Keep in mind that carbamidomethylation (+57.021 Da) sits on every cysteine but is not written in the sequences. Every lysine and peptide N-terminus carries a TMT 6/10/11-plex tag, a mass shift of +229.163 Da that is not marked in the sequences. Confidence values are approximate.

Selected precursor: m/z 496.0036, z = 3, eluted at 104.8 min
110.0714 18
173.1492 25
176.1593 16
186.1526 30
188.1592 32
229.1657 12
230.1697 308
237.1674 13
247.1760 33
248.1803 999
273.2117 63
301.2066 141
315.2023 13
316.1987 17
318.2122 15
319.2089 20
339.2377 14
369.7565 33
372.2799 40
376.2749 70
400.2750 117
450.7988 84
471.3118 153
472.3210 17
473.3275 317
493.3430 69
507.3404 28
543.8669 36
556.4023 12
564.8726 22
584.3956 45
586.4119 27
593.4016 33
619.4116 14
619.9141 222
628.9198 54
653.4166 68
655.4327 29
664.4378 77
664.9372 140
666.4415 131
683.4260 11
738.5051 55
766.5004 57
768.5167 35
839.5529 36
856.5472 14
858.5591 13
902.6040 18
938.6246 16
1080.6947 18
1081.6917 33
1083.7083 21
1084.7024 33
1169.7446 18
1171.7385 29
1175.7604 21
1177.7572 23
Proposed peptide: AKEIIPK
ID confidence: 0.45
Lower-ranked matches: AKEILPK [0.45]
Observed mass: 1484.989 Da
Ions assigned (first sequence): tag ion = 230.1697; y2^2+ = 237.1674; a1 = 273.2117; b1 = 301.2066; y1 = 376.2749; b4^2+ = 450.7988; y2 = 473.3275; b5^2+ = 507.3404; y6-H2O^2+ = 584.3956; y3 = 586.4119; y6^2+ = 593.4016

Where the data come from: Sample from Mus musculus. Recorded for this sample: material: primary lung fibroblasts; tmt channels: control, hypoosmotic, hyperosmotic, low temperature, high temperature (duplicates) mixed in one run. The sample was digested using trypsin. Run on Q Exactive, fragmented with HCD.